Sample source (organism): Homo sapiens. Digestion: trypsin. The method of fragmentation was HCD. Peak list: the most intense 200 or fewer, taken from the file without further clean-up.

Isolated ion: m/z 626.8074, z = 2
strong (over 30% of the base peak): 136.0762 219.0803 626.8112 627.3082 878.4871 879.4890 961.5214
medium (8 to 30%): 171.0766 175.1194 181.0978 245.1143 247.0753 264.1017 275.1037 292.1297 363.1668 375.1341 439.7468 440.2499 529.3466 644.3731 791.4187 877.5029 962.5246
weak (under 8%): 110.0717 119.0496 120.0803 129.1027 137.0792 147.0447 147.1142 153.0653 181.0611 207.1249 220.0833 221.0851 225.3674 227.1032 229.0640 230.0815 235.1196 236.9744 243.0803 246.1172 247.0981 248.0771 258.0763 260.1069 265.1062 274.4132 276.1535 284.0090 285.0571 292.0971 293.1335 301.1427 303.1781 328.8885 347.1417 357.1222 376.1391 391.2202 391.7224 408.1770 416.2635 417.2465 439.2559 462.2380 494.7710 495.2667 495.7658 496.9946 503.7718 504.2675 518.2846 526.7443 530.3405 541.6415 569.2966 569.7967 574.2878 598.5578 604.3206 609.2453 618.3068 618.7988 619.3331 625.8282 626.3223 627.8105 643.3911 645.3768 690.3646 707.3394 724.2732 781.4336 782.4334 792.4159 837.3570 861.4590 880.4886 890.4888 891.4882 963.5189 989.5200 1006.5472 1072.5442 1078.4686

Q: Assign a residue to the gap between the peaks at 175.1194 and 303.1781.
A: gap=128.0587; residue=glutamine (Q); residue mass=128.0586

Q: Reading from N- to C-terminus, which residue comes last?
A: R, arginine.

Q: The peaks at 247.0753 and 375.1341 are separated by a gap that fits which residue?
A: The peaks are 128.0588 apart, matching glutamine (Q) with residue mass 128.0586.

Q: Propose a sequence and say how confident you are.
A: DMQPHN(deam)ILQR
Chance of being right: 90%
Alternative assignments: none close

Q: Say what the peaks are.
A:
ion	m/z
H immonium	110.0717
y1	175.1194
int. PH-28	207.1249
a2	219.0803
a2 isotope	220.0833
a2 2nd isotope	221.0851
b2-18	229.0640
int. PH	235.1196
b2	247.0753
b2 isotope	248.0771
int. MQ	260.1069
y2	303.1781
a3	347.1417
b3-18	357.1222
b3	375.1341
b3 isotope	376.1391
y6^2	391.2202
y6^2 isotope	391.7224
y3	416.2635
y7^2	439.7468
y7^2 isotope	440.2499
y8-17^2	495.2667
y8-17^2 isotope	495.7658
y8^2	503.7718
y4	529.3466
y9^2	569.2966
y9^2 isotope	569.7967
b5	609.2453
precursor^2	626.8112
precursor^2 isotope	627.3082
precursor^2 2nd isotope	627.8105
y5	644.3731
y5 isotope	645.3768
b6	724.2732
y6	781.4336
y6 isotope	782.4334
b7	837.3570
y7-17	861.4590
y7	878.4871
y7 isotope	879.4890
y7 2nd isotope	880.4886
y8-17	989.5200
y8	1006.5472

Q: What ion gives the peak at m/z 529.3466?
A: For m/z 529.3466, the assignment is y4: the last 4 residues (ILQR), charge 1+.

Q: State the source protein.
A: Nuclear receptor-interacting protein 3 (NRIP3, Q9NQ35), residues 57 to 66.